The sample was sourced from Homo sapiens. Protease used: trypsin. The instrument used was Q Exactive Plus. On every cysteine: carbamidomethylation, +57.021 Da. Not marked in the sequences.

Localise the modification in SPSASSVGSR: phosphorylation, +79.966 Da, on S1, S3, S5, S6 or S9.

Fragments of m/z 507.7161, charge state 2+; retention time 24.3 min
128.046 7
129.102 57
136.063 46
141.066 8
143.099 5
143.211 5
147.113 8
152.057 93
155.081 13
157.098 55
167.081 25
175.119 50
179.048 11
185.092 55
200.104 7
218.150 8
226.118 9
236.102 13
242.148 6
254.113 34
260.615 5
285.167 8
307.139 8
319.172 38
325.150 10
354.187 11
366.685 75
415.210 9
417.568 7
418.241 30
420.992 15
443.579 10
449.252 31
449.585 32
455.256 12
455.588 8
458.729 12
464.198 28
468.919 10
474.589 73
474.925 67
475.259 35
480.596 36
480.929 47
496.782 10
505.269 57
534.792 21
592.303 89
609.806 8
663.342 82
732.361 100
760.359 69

b2 at 185.092 and y9²⁺ at 464.198 can be explained by S3 but not by S1. The observation of y6 at 592.303 and y7 at 663.342 is consistent with S3 and inconsistent with S5. Compatible with y5 at 505.269, y6 at 592.303 and y7 at 663.342: S3. Not compatible: S6. site: S3 | peptide: SPS[Phospho]ASSVGSR.

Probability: 0.99
Annotation:
  732.36 y8-H3PO4
  592.30 y6
  663.34 y7
  366.69 y8-H3PO4²⁺
  505.27 y5
  157.10 a2
  185.09 b2
  175.12 y1
  319.17 y3
  254.11 b3-H3PO4
  418.24 y4
  464.20 y9²⁺
  167.08 b2-H2O
  458.73 precursor-H3PO4²⁺
  325.15 b4-H3PO4
  415.21 y9-H3PO4²⁺